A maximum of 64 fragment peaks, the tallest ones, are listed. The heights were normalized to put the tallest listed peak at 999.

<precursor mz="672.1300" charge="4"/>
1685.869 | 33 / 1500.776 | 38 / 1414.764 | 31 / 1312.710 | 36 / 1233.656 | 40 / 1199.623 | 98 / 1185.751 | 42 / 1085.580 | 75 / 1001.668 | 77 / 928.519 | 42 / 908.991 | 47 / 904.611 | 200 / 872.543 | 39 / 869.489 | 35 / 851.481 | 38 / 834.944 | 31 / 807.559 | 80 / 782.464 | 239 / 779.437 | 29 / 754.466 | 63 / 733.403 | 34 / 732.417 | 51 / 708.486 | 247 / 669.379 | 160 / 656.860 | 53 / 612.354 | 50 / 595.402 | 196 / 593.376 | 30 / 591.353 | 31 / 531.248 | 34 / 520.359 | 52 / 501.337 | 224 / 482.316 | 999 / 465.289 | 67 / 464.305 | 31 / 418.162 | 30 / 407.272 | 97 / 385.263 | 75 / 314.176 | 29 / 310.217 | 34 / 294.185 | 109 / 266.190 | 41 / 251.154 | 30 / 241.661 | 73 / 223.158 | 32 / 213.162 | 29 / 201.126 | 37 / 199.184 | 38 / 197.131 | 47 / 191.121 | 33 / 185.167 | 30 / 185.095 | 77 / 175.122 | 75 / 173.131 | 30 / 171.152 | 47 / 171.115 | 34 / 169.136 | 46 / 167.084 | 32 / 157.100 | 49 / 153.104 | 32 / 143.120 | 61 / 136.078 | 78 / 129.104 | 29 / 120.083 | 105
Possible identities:
1. IRDNLGISTDNLTSPSPPVLIPPLR (0.90)
Modified residues: none | Elemental formula: C119H201N33O37 | Theoretical neutral mass: 2684.4861 Da | Precursor error: +1.8 ppm | Intensity explained: 81% | Protein: Ral GTPase-activating protein subunit alpha-1 (RALGAPA1, Q6GYQ0) | Location: 1101-1125 | Taxon: Homo sapiens | Neutral mass: 2684.491 Da
Ion assignments:
482.316  y4+
708.486  y6+
782.464  b7+
501.337  y9++
904.611  y8+
595.402  y5+
669.379  b6+
294.185  int(PPV)
1199.623  b11+
407.272  int(PPVL)
807.559  y7+
185.095  int(SP)
1001.668  y9+
385.263  y3+
1085.580  b10+
175.122  y1+
241.661  y4++
465.289  y4-NH3+
754.466  a7+
143.120  int(LG-CO)
656.860  b12++
520.359  int(PPVLI)
612.354  b5+
157.100  int(SP-CO)
197.131  int(PV)
169.136  int(PV-CO)
1185.751  y11+
851.481  b8-H2O+
1500.776  b14+
201.126  int(IS)
1312.710  b12+
869.489  b8+
171.115  int(LG)
310.217  int(PVL)
167.084  int(SP-H2O)
464.305  y4-H2O+
418.162  int(STDN)
593.376  y11++
173.131  int(IS-CO)
185.167  int(VL-CO)
213.162  int(VL)

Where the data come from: The sample analysed here came from Homo sapiens. The protease used was trypsin. For these spectra the fragmentation method was HCD.